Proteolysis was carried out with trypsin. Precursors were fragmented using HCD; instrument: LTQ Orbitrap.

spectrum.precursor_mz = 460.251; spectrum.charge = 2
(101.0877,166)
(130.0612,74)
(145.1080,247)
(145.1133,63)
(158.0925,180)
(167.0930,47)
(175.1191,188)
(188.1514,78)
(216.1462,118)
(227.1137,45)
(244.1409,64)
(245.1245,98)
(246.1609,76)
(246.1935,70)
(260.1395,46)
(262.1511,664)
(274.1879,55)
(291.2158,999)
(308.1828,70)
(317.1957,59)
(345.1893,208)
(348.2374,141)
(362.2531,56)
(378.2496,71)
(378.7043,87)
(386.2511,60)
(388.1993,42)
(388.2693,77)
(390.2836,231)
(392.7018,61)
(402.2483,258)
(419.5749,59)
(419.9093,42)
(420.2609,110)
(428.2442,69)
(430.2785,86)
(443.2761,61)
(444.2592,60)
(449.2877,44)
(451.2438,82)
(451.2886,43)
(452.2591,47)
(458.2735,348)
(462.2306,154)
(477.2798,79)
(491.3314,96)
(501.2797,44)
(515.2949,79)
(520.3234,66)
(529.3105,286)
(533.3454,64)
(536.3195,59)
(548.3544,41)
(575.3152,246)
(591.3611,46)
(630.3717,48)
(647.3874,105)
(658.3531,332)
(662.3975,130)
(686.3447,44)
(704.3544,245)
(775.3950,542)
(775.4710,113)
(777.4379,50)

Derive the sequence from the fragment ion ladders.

Since the precursor at m/z 460.251 has charge 2+, its neutral mass is 918.487 Da.

We read the y series from the C-terminus, starting from water plus a proton (19.018):
y1 175.1191: +156.1013 = R
y2 262.1511: +87.0320 = S
y4 462.2306: +200.0795 = a mass that would fit A + E
y5 575.3152: +113.0846 = L/I
y6 704.3544: +129.0392 = E
Remainder from the last y ion to MH+: 215.14 = A with the terminal +144.10

b series read N-terminus first; origin at a proton (1.007):
b1 216.1462: +215.1389 = A with the terminal +144.10
b2 345.1893: +129.0431 = E
b3 458.2735: +113.0842 = L/I
b4 529.3105: +71.0370 = A
b5 658.3531: +129.0426 = E
What remains between the final b ion and the whole peptide (MH+, less water)? 243.13 = a mass that would fit R + S

Matched peptide: [+144.1021]-AELAESR. Calculated mass: 918.489 Da. The ladders do not distinguish L from I.

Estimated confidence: very high, 99%
Peak annotations: y1 (175.1191); y2 (262.1511); y4 (462.2306); y5 (575.3152); y6 (704.3544); b1 (216.1462); b2 (345.1893); b3 (458.2735); b4 (529.3105); b5 (658.3531); y1-NH3 (158.0925); y2-H2O (244.1409); y2-NH3 (245.1245); y6-H2O (686.3447); a1 (188.1514); a2 (317.1957); a3 (430.2785); prec-H2O^2+ (451.2438); intact tag (145.1080)